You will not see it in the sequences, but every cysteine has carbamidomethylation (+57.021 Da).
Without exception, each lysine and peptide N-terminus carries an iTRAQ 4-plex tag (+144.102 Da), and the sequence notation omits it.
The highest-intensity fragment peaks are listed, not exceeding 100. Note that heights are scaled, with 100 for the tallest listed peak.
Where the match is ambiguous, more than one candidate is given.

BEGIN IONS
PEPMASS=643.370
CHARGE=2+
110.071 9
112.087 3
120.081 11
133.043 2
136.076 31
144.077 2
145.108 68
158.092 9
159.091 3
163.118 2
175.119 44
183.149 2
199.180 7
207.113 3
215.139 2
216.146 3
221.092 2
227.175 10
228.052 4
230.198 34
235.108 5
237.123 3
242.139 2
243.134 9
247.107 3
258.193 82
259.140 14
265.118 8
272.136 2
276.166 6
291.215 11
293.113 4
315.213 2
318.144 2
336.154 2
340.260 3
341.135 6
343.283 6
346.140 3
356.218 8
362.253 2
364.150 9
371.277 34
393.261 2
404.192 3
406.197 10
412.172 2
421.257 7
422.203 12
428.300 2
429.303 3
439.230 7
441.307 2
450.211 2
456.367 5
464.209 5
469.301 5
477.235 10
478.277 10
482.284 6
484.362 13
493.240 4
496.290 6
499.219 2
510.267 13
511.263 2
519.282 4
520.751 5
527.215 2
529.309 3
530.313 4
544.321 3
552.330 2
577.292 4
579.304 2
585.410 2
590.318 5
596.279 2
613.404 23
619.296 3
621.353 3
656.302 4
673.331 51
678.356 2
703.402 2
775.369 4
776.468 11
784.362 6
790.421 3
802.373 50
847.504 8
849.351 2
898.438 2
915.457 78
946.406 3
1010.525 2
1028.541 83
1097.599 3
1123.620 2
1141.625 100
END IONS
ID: LIIEYAYTR
Estimated confidence: 99%
Alternative assignments: none in contention
PTMs: only the fixed ones; Theoretical neutral mass: 1284.7200 Da; Backbone bonds with an ion: 8 of 8; From protein: Kelch-like protein 10 (Klhl10, Q9D5V2); Protein positions: 92-100; Neutral mass: 1284.725 Da; Stretches of unproven order: none
Interpreted peaks:
- 112.09: imm. R-NH3
- 136.08: imm. Y
- 145.11: cleaved tag
- 158.09: y1-NH3
- 175.12: y1
- 199.18: int II-CO
- 207.11: int YA-CO
- 215.14: int IE-CO
- 227.18: int II
- 230.20: a1
- 235.11: int YA
- 237.12: int YT-CO
- 243.13: int IE
- 247.11: int YT-H2O
- 258.19: b1
- 259.14: y2-NH3
- 265.12: int YT
- 276.17: y2
- 293.11: int EY
- 318.14: int AYT-H2O
- 336.15: int AYT
- 343.28: a2
- 346.14: int EYA-H2O
- 356.22: int IIE
- 364.15: int EYA
- 371.28: b2
- 406.20: int IEY
- 422.20: y3-NH3
- 439.23: y3
- 456.37: a3
- 477.24: int IEYA
- 484.36: b3
- 493.24: y4-NH3
- 499.22: int YAYT
- 510.27: y4
- 519.28: int IIEY
- 527.22: int EYAY
- 585.41: a4
- 613.40: b4
- 656.30: y5-NH3
- 673.33: y5
- 776.47: b5
- 784.36: y6-H2O
- 802.37: y6
- 847.50: b6
- 898.44: y7-NH3
- 915.46: y7
- 1010.53: y8-H2O
- 1028.54: y8

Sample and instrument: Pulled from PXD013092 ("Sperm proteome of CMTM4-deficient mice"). The sample originates from Mus musculus. Experimental condition: material: sperm; itraq mix: Cmtm4 knockout and wild type. The peptides come from proteins digested with trypsin. MS used: Q Exactive.